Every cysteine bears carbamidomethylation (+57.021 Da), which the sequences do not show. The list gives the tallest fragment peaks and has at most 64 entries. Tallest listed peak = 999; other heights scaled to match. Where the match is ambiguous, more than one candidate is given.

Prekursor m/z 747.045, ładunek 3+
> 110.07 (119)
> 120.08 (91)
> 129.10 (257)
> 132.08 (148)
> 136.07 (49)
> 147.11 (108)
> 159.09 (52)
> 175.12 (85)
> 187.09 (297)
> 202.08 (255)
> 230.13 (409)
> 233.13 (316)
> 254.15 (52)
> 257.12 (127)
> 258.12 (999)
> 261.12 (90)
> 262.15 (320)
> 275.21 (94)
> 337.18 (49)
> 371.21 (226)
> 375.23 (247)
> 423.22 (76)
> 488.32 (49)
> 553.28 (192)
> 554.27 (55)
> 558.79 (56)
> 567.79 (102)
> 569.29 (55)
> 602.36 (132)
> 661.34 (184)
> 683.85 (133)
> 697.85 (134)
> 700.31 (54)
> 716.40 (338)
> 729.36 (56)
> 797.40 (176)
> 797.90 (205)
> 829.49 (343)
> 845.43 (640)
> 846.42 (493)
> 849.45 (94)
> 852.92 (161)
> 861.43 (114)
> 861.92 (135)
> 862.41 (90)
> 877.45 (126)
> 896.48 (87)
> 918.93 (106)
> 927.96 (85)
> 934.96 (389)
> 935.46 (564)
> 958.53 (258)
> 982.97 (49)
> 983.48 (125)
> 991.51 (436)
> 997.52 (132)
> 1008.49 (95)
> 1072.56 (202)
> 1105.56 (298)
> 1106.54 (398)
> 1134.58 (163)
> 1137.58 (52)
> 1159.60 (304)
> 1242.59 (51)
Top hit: AWLFQHLTHPYPSEEQKK (prob. 99%)
Modifications: none | Elemental formula: C105H151N27O28 | Calculated monoisotopic mass: 2238.1222 Da | Matched intensity: 59% | Cleavages seen: 13 of 17 | Observed mass: 2238.113 Da | Residues the ladder does not order: A1-W2, H6-L7, P12-S13
Matched peaks: immonium H at 110.07, immonium F at 120.08, y1-H2O at 129.10, immonium Y at 136.07, y1 at 147.11, immonium W at 159.09, a2 at 230.13, PY-CO internal at 233.13, b2 at 258.12, PY internal at 261.12, y2 at 275.21, b3 at 371.21, y7^2 at 423.22, y9^2 at 553.28, b9-H2O^2 at 558.79, b9^2 at 567.79, y5 at 661.34, b11^2 at 697.85, y13^2 at 797.40, y13^2 13C at 797.90, y7 at 845.43, y14-NH3^2 at 852.92, y14^2 at 861.43, y14^2 13C at 861.92, b7 at 896.48, b15^2 at 918.93, y15^2 at 934.96, y15^2 13C at 935.46, b16^2 at 982.97, y16^2 at 991.51, b8 at 997.52, y8 at 1008.49, y9 at 1105.56, b9 at 1134.58, y10 at 1242.59

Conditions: Sampled organism(s): Homo sapiens. Protein digestion was performed with trypsin. The fragments were produced by HCD.